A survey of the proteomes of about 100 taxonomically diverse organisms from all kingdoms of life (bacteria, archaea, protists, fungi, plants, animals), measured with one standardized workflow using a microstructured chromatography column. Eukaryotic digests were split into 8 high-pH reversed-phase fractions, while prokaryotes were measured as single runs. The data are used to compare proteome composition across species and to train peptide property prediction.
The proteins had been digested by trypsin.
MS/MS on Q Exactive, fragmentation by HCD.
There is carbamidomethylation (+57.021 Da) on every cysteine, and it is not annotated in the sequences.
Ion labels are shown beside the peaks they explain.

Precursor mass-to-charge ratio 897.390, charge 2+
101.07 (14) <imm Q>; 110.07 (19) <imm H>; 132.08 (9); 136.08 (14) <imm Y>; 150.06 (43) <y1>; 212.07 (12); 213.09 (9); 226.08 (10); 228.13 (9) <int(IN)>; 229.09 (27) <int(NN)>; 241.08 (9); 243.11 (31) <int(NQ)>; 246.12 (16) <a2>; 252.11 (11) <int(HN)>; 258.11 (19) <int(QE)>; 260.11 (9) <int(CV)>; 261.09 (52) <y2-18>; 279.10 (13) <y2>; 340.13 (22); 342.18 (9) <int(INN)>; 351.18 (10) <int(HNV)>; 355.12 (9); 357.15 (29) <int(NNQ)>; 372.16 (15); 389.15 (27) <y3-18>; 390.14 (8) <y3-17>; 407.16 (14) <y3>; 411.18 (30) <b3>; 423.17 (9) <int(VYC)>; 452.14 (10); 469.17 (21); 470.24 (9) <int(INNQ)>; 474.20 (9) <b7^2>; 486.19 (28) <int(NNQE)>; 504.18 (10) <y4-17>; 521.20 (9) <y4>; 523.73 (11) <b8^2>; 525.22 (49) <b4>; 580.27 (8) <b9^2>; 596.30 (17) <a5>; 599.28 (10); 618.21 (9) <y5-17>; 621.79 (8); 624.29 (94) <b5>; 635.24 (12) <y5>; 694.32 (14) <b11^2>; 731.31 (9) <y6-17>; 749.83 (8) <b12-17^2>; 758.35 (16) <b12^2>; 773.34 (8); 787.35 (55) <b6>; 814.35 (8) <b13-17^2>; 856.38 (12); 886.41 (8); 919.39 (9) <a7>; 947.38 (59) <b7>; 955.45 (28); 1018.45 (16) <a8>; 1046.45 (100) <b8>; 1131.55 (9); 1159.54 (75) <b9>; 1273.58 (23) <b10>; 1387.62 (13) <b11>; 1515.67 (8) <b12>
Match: SWHNVYCVINNQEM
Conf.: near certain
Intensity explained: 84%
Bond coverage: 11 of 13
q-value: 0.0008
Cleavage: one end was not made by the enzyme
Order taken from the database: S1-H3